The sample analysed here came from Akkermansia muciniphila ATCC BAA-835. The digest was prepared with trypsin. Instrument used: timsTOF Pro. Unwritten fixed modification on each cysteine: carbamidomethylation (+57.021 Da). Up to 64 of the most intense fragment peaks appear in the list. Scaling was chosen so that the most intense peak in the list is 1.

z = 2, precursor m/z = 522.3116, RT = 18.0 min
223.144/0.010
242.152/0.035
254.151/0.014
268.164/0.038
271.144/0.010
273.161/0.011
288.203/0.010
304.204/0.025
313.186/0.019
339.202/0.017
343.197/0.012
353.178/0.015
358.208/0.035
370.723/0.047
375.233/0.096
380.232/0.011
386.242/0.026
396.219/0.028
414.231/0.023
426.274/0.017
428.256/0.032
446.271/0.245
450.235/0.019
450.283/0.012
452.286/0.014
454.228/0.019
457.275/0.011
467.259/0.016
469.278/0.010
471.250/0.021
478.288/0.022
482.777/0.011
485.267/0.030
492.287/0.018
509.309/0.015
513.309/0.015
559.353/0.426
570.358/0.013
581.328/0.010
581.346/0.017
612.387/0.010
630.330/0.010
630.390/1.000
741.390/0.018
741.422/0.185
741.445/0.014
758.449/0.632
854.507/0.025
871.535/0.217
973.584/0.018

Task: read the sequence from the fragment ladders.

From precursor m/z 522.3116 and charge 2+, the neutral mass comes to 1042.609 Da.

Start at 19.018 (water plus a proton) and follow the y series from the C-terminus:
y2 288.203: +269.185 = possibly L/I + R
y3 375.233: +87.030 = S
y4 446.271: +71.038 = A
y5 559.353: +113.082 = L/I
y6 630.390: +71.037 = A
y7 758.449: +128.059 = Q
y8 871.535: +113.086 = L/I
Going from the last y ion to the whole peptide (MH+): 172.08 = possibly A + T

b ladder from the N-terminus, baseline proton = 1.007:
b 414.231: +413.224 = an unassigned stretch
b 485.267: +71.036 = A

So far the sequence reads [172.08 Da]LQALAS[269.185 Da], with masses in place of the unread parts. Each L may be isoleucine.

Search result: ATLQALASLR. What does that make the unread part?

AT accounts for the 172.08 gap (calc. 172.085).
LR accounts for the 269.185 gap (calc. 269.185).
Calculated mass 1042.613 Da; observed 1042.609 Da.

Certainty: 99%
Assignments:
y2	288.203
y3	375.233
y4	446.271
y5	559.353
y6	630.390
y7	758.449
y8	871.535
b4	414.231
b5	485.267
y3-NH3	358.208
y4-H2O	428.256
y7-NH3	741.422
y7-H2O 2+	370.723
y8-NH3	854.507
b3-H2O	268.164
b4-H2O	396.219
b5-H2O	467.259
b6-NH3	581.328
a5	457.275
precursor-H2O 2+	513.309
int(LQA)	313.186
int(TLQ)	343.197